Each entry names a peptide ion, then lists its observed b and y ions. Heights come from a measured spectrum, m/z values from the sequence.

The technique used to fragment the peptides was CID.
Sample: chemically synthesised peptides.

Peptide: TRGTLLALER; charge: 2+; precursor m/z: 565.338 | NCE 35
175.1190 2751 y1
258.1561 1372 b2
265.1583 17 b5^2+
301.1870 36 y5^2+
304.1616 542 y2
315.1775 139 b3
357.2189 263 b7^2+
408.2529 26 y7^2+
413.7609 134 b8^2+
416.2252 312 b4
417.2456 1042 y3
478.2822 132 b9^2+
488.2827 2686 y4
514.8142 1334 y9^2+
529.3093 664 b5
601.3668 2646 y5
642.3933 2103 b6
713.4304 4294 b7
714.4509 3281 y6
815.4985 1278 y7
826.5145 3533 b8
872.5200 10000 y8
955.5571 8311 b9

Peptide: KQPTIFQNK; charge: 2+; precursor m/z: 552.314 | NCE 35
257.1608 860 b2
261.1557 217 y2
268.6450 6 y4^2+
354.2136 58 b3
358.2105 25 b6^2+
375.7109 85 y6^2+
389.2143 202 y3
422.2398 23 b7^2+
424.2372 257 y7^2+
455.2613 53 b4
479.2613 3013 b8^2+
488.2665 580 y8^2+
536.2827 1345 y4
568.3453 164 b5
649.3668 228 y5
715.4138 138 b6
750.4145 196 y6
843.4723 257 b7
847.4672 10000 y7
957.5153 321 b8
975.5258 1056 y8

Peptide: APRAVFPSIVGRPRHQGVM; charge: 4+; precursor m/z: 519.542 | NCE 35
150.0583 68 y1
169.0972 68 b2
198.6213 65 b4^2+
243.1271 20 y6^3+
248.1555 92 b5^2+
249.1267 80 y2
275.4780 2 y7^3+
286.1365 89 y5^2+
306.1482 41 y3
321.6897 1234 b6^2+
325.1983 65 b3
327.5117 23 y8^3+
370.2161 721 b7^2+
379.5417 88 y10^3+
396.2354 191 b4
413.7321 705 b8^2+
417.2364 466 y11^3+
434.2068 119 y4
446.2471 102 y12^3+
450.2664 82 b13^3+
470.2742 804 b9^2+
478.5980 10000 y13^3+
490.7640 275 y8^2+
495.3038 1495 b5
502.3002 399 b14^3+
519.2747 6 y9^2+
519.8083 15 b10^2+
527.6208 495 y14^3+
547.9865 170 b15^3+
548.3191 402 b11^2+
560.6436 60 y15^3+
568.8089 2605 y10^2+
571.2657 483 y5
584.3226 97 y16^3+
609.6798 896 b17^3+
625.3510 2186 y11^2+
626.3697 443 b12^2+
642.3722 10000 b6
642.7026 10000 b18^3+
668.8669 3062 y12^2+
674.8961 993 b13^2+
717.3934 5166 y13^2+
727.3668 23 y6
739.4250 24 b7
790.9276 135 y14^2+
821.4761 11 b15^2+
824.4196 113 y7
826.4570 278 b8
840.4617 2 y15^2+
885.5054 9 b16^2+
914.0161 2 b17^2+
939.5411 92 b9
980.5207 4 y8

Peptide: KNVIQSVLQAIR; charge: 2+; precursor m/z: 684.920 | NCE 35
243.1452 464 b2
288.2030 429 y2
342.2136 785 b3
350.2292 27 y6^2+
359.2401 916 y3
385.2320 40 b7^2+
455.2976 1439 b4
487.2987 1820 y4
514.3166 168 y9^2+
541.3218 192 b10^2+
583.3562 1035 b5
597.8639 81 b11^2+
600.3828 3262 y5
620.8723 298 y11^2+
670.3882 610 b6
699.4512 1721 y6
769.4567 1141 b7
786.4832 7144 y7
882.5407 768 b8
914.5418 10000 y8
1010.5993 1405 b9
1027.6259 6519 y9
1081.6365 528 b10
1126.6942 3044 y10
1194.7205 1088 b11
1240.7372 4124 y11

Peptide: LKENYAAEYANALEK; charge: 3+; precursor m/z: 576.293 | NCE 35
186.1181 291 b3^2+
195.1234 101 y3^2+
242.1863 1173 b2
243.1396 925 b4^2+
276.1554 3110 y2
287.6634 352 y5^2+
323.1819 734 y6^2+
360.1898 983 b6^2+
371.2289 856 b3
389.2395 2771 y3
395.7083 1217 b7^2+
404.7136 3899 y7^2+
460.2296 6069 b8^2+
460.2766 6069 y4
469.2349 2076 y8^2+
485.2718 710 b4
504.7535 3726 y9^2+
540.2720 3047 y10^2+
541.7613 4856 b9^2+
634.3013 1655 b11^2+
645.3566 9023 y6
648.3351 1078 b5
669.8199 2455 b12^2+
678.8251 1831 y12^2+
719.3723 3420 b6
726.3619 10000 b13^2+
743.3464 2310 y13^2+
790.4094 5317 b7
790.8832 5317 b14^2+
807.3939 2397 y14^2+
808.4199 8286 y7
919.4520 3738 b8
937.4625 2495 y8
1008.4996 1331 y9
1079.5367 114 y10
1082.5153 483 b9
1153.5524 166 b10
1451.7166 46 b13

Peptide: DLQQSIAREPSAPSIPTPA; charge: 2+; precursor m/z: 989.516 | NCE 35
288.1554 9 y3
357.1768 70 b3
385.2082 2493 y4
485.2354 91 b4
498.2922 212 y5
572.2675 151 b5
585.3243 88 y6
613.3122 44 b11^2+
647.3435 56 y13^2+
648.8307 99 b12^2+
682.3770 5459 y7
685.3515 359 b6
697.3572 56 b13^2+
703.8856 40 y14^2+
740.8732 214 b14^2+
747.4016 104 y15^2+
753.4141 564 y8
756.3887 266 b7
797.4152 1539 b15^2+
811.4308 301 y16^2+
840.4462 144 y9
845.9416 384 b16^2+
875.4601 533 y17^2+
896.4654 3242 b17^2+
912.4897 1674 b8
932.0021 452 y18^2+
937.4989 2551 y10
944.9918 1305 b18^2+
1041.5323 2546 b9
1066.5415 931 y11
1138.5851 196 b10
1222.6426 1105 y12
1225.6172 607 b11
1293.6797 1821 y13
1296.6543 10000 b12
1393.7070 129 b13
1406.7638 181 y14
1480.7390 261 b14
1493.7958 225 y15
1593.8231 8682 b15
1621.8544 69 y16
1690.8759 7 b16
1791.9236 422 b17

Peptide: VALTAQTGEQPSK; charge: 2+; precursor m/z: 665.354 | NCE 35
234.1448 528 y2
284.1969 977 b3
323.1638 28 y6^2+
331.1976 10000 y3
385.2445 1833 b4
456.2816 2439 b5
459.2562 2112 y4
473.2354 214 y9^2+
523.7593 729 y10^2+
580.3013 6689 y11^2+
584.3402 2979 b6
588.2988 1133 y5
615.8199 378 y12^2+
645.3203 7202 y6
685.3879 1641 b7
742.4094 665 b8
746.3679 6050 y7
871.4520 2563 b9
874.4265 6235 y8
945.4636 5542 y9
999.5106 9346 b10
1046.5112 4771 y10
1096.5634 177 b11
1159.5953 685 y11
1183.5953 1016 b12
1230.6324 40 y12